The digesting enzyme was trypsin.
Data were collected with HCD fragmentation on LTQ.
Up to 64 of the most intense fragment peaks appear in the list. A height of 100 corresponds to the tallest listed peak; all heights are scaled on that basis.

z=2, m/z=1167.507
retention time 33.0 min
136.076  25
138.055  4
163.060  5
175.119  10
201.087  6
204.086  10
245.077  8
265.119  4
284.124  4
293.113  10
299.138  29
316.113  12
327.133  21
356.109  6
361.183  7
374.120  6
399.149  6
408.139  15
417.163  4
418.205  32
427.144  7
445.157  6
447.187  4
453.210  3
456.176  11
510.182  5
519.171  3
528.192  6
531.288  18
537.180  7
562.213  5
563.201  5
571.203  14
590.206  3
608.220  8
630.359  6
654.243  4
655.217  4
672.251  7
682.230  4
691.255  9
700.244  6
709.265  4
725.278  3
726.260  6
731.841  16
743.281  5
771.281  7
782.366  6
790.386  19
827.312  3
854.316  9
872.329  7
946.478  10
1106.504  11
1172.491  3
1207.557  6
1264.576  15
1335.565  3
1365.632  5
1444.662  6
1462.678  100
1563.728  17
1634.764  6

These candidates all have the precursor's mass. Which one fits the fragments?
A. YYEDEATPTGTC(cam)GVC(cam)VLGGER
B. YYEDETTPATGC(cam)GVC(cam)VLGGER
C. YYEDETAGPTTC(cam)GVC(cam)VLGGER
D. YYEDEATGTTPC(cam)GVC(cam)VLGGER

A, which is YYEDEATPTGTC(cam)GVC(cam)VLGGER. Tally of matched b and y ions: 22 for A, 14 for B, 17 for C and 19 for D.

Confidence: confident
Peak annotations: 136.08 is immonium Y; 175.12 is y1; 201.09 is EA internal; 245.08 is ED internal; 265.12 is YE-CO internal; 293.11 is YE internal; 299.14 is a2; 316.11 is DEA internal; 327.13 is b2; 356.11 is EDE-H2O internal; 361.18 is y3; 374.12 is EDE internal; 408.14 is YED internal; 417.16 is DEAT internal; 418.21 is y4; 445.16 is EDEA internal; 456.18 is b3; 531.29 is y5; 537.18 is YEDE internal; 571.20 is b4; 630.36 is y6; 672.25 is a5; 682.23 is b5-H2O; 700.24 is b5; 731.84 is y14++; 771.28 is b6; 782.37 is y15++; 790.39 is y7; 854.32 is b7-H2O; 872.33 is b7; 946.48 is y9; 1106.50 is y10; 1207.56 is y11; 1264.58 is y12; 1365.63 is y13; 1444.66 is y14-H2O; 1462.68 is y14; 1563.73 is y15; 1634.76 is y16